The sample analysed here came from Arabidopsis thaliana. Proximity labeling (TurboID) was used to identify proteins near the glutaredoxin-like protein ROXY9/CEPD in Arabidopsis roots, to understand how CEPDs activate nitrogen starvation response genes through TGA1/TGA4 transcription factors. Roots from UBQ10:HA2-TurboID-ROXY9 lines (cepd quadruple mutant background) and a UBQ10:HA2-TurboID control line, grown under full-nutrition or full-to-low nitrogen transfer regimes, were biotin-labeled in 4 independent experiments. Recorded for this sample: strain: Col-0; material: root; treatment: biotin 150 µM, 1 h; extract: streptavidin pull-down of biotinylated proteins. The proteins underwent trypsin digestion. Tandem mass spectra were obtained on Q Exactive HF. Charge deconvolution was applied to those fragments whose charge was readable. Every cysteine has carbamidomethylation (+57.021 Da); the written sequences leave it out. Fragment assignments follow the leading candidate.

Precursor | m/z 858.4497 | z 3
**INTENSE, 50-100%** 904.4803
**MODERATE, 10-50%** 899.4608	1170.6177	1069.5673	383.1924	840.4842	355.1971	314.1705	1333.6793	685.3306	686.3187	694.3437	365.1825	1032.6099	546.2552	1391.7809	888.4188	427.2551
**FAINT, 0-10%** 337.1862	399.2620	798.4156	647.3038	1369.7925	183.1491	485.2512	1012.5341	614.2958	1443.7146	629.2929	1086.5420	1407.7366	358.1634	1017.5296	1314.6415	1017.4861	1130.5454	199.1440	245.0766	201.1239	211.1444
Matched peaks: b2 at 199.1440 | y2-NH3 at 201.1239 | b3 at 314.1705 | internal LDE at 358.1634 | y3 at 365.1825 | a4 at 399.2620 | b4 at 427.2551 | y6 at 694.3437 | y8-CH4SO at 840.4842 | y8 at 904.4803 | b10 at 1086.5420 | b13 at 1443.7146
Potential peptides:
* VVDIPNSM[Oxidation]TILDELLPISIEM[Oxidation]AK 90%
Modified residues: oxidation on M8 and oxidation on M21
Elemental formula: C113H193N25O38S2
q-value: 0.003
Neutral mass: 2572.327 Da
Residues whose order the peaks leave open: P5-I10, L11-E13, P16-I17, S18-E20, M21-K23